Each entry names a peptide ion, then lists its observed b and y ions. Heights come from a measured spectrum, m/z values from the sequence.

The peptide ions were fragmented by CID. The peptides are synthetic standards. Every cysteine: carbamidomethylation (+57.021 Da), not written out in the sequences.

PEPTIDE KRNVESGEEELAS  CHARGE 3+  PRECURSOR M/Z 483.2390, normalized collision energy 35
143.105:3 b2++
177.087:446 y2
200.127:12 b3++
285.203:31 b2
290.171:86 y3
357.698:230 b6++
399.246:70 b3
419.214:113 y4
498.315:129 b4
548.256:86 y5
579.773:4170 b10++
627.357:1042 b5
671.833:9999 b12++
677.299:23 y6
714.389:53 b6
734.320:13 y7
771.411:29 b7
821.352:13 y8
900.453:43 b8
950.395:2 y9
1029.496:16 b9
1158.539:42 b10

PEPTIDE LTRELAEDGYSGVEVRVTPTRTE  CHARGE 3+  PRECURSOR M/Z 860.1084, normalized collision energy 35
249.108:18 y2
250.645:3 b4++
302.158:29 y5++
307.187:2 b5++
352.682:18 y6++
371.240:177 b3
402.217:29 y7++
405.209:55 y3
407.227:27 b7++
464.740:31 b8++
480.267:72 y8++
493.251:30 b9++
500.283:196 b4
506.257:54 y4
529.801:2942 y9++
574.783:97 b10++
594.323:76 y10++
603.310:624 y5
613.367:153 b5
618.299:51 b11++
643.857:88 y11++
646.810:73 b12++
672.367:310 y12++
684.404:283 b6
696.344:72 b13++
704.357:649 y6
715.884:236 y13++
760.865:143 b14++
797.415:295 y14++
803.426:1351 y7
810.399:173 b15++
813.446:1011 b7
825.926:9999 y15++
883.439:1196 y16++
888.450:576 b16++
928.473:4751 b8
937.984:242 b17++
947.961:643 y17++
959.527:87 y8
983.479:1211 y18++
985.495:438 b9
988.508:371 b18++
1037.034:74 b19++
1040.021:1075 y19++
1058.595:184 y9
1087.558:272 b20++
1104.543:1172 y20++
1148.558:388 b10
1165.609:115 b21++
1182.593:84 y21++
1187.638:34 y10
1216.132:76 b22++
1235.590:112 b11
1286.706:10 y11
1292.612:280 b12
1343.728:14 y12
1391.680:135 b13
1430.760:7 y13
1520.723:859 b14
1593.823:4 y14
1619.791:27 b15

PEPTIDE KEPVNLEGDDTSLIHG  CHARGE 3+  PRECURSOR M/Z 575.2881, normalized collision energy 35
163.595:19 y3++
178.102:46 b3++
213.098:2154 y2
220.137:27 y4++
258.145:982 b2
263.653:104 y5++
284.658:412 b5++
314.177:580 y6++
326.182:3493 y3
341.200:3357 b6++
355.198:278 b3
371.690:819 y7++
405.721:9320 b7++
429.204:828 y8++
434.232:3313 b8++
439.266:4399 y4
454.266:2488 b4
457.714:3632 y9++
491.746:4497 b9++
522.236:2685 y10++
526.298:7875 y5
549.259:7963 b10++
568.309:3454 b5
599.783:5117 b11++
627.346:6093 y6
635.799:959 y12++
643.299:4472 b12++
681.393:5956 b6
685.333:354 y13++
699.841:3169 b13++
733.860:3576 y14++
742.373:4541 y7
756.383:6684 b14++
798.381:629 y15++
810.436:6108 b7
857.400:2337 y8
867.457:1194 b8
914.421:9999 y9
982.484:849 b9
1043.464:1328 y10
1097.511:278 b10
1156.548:38 y11
1198.559:39 b11
1270.591:346 y12

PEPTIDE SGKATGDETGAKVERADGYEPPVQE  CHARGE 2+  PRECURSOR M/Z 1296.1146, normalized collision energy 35
375.187:9 y3
445.241:93 b5
472.240:339 y4
502.262:25 b6
552.270:290 b12++
569.293:9999 y5
617.289:1025 b7
695.318:31 y12++
698.336:156 y6
744.376:49 b15++
746.332:260 b8
837.408:172 b17++
844.418:5 y15++
847.379:179 b9
861.399:76 y7
904.401:118 b10
918.420:981 y8
923.453:53 y17++
947.451:364 b19++
975.438:396 b11
987.974:213 y18++
1011.972:901 b20++
1033.447:102 y9
1045.487:55 y19++
1060.498:605 b21++
1073.998:250 y20++
1103.533:787 b12
1104.484:242 y10
1109.025:424 b22++
1124.522:556 y21++
1158.559:3774 b23++
1160.040:1186 y22++
1202.601:495 b13
1222.588:5082 b24++
1224.088:1058 y23++
1252.599:471 y24++
1260.585:1371 y11
1331.644:749 b14
1389.628:760 y12
1487.745:389 b15
1488.697:1138 y13
1558.782:396 b16
1616.792:673 y14
1673.809:7499 b17
1687.829:304 y15
1730.830:226 b18
1744.850:565 y16
1845.898:700 y17
1893.894:1223 b19
1974.940:1592 y18

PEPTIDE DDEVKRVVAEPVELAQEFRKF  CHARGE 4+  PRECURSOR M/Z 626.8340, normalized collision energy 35
225.645:110 y3++
231.061:600 b2
242.803:91 y5+++
248.461:20 b6+++
281.484:59 b7+++
285.489:222 y6+++
294.137:181 b5++
294.181:181 y2
299.179:380 y4++
309.168:48 y7+++
314.507:263 b8+++
338.186:108 b9+++
360.104:906 b3
363.700:289 y5++
372.188:262 b6++
381.200:170 b10+++
389.877:137 y9+++
413.551:399 b11+++
422.900:161 y10+++
427.730:553 y6++
446.574:369 b12+++
450.282:782 y3
455.250:939 y11+++
459.172:347 b4
463.248:1560 y7++
471.256:582 b8++
489.588:745 b13+++
498.265:370 y12+++
506.775:483 b9++
519.790:1723 y8++
521.944:384 y13+++
527.282:450 b14+++
550.961:966 b15+++
554.966:776 y14+++
571.296:1875 b10++
584.311:1819 y9++
587.989:610 y15+++
593.648:1113 b16+++
597.351:2485 y4
619.822:461 b11++
633.846:589 y10++
636.662:241 b17+++
640.023:934 y16+++
669.357:2208 b12++
682.372:3942 y11++
682.721:5991 y17+++
685.685:316 b18+++
726.393:4065 y5
733.878:9999 b13++
743.368:919 b6
746.893:723 y12++
758.758:1346 y19+++
780.417:8012 b20+++
782.412:3076 y13++
790.420:3835 b14++
825.938:3618 b15++
831.946:487 y14++
842.437:314 b7
854.452:3130 y6
881.480:698 y15++
889.968:626 b16++
925.489:1429 y7
941.505:400 b8
954.489:334 b17++
959.531:129 y16++
1012.542:301 b9
1023.578:72 y17++
1038.573:513 y8
1073.113:42 y18++
1137.634:39 y19++
1141.585:702 b10
1167.616:319 y9
1238.638:23 b11
1266.684:19 y10
1337.706:44 b12
1363.737:40 y11
1466.749:6 b13
1650.870:15 b15

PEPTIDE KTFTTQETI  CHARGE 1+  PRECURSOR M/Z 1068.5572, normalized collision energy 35
362.192:218 y3
377.218:302 b3
478.266:1638 b4
490.251:547 y4
579.314:1767 b5
591.298:440 y5
692.346:810 y6
707.372:3747 b6
836.415:9779 b7
839.415:1335 y7
937.463:9999 b8
940.462:1051 y8

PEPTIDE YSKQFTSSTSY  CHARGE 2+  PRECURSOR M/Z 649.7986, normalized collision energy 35
182.081:106 y1
251.103:2027 b2
269.113:6557 y2
370.161:2157 y3
378.190:111 b6++
379.198:918 b3
457.193:2087 y4
465.222:274 b8++
507.256:5937 b4
515.746:1196 b9++
524.751:701 y9++
544.225:5263 y5
559.262:4877 b10++
568.267:545 y10++
654.325:366 b5
755.372:9999 b6
792.341:2602 y7
842.404:5429 b7
920.400:2386 y8
929.436:4021 b8
1030.484:6923 b9
1048.495:4751 y9
1117.516:2447 b10
1135.527:1255 y10

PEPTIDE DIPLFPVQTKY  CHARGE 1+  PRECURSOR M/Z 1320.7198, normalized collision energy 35
411.224:124 y3
439.255:179 b4
539.282:483 y4
586.324:462 b5
638.351:110 y5
683.376:333 b6
735.404:7460 y6
782.445:145 b7
882.472:2597 y7
910.503:541 b8
995.556:252 y8
1011.551:788 b9
1092.609:9999 y9
1139.646:350 b10
1205.693:3855 y10